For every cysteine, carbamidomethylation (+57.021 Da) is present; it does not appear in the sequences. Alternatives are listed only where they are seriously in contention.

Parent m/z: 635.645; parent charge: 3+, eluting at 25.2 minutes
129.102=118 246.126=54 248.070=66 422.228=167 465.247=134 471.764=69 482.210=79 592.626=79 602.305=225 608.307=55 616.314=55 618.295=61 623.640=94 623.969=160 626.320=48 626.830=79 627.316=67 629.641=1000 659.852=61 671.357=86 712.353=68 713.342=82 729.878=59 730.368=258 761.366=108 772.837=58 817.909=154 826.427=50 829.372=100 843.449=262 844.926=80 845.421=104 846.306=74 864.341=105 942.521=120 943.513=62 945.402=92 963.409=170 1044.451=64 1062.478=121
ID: ESTEKCEVVIQHFNGK, 99%
Modified residues: only the fixed ones
Intensity explained: 67%
Observed mass: 1903.913 Da
Order not shown by the fragments: E1-S2, T3-E4, K5-E7, F13-K16
Peak assignments:
129.102 y1-H2O
422.228 y7 2+
465.247 y4
471.764 y8 2+
482.210 b8 2+
602.305 y5
629.641 prec-H2O 3+
713.342 y6-NH3
729.878 y12 2+
730.368 y6
826.427 y7-NH3
843.449 y7
844.926 y14 2+
845.421 y14 2+ iso1
864.341 b7
942.521 y8
945.402 b8-H2O
963.409 b8
1062.478 b9

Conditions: Recorded for this sample: run type: standard. Ion dissociation was performed by HCD. Origin: chemical peptide synthesis.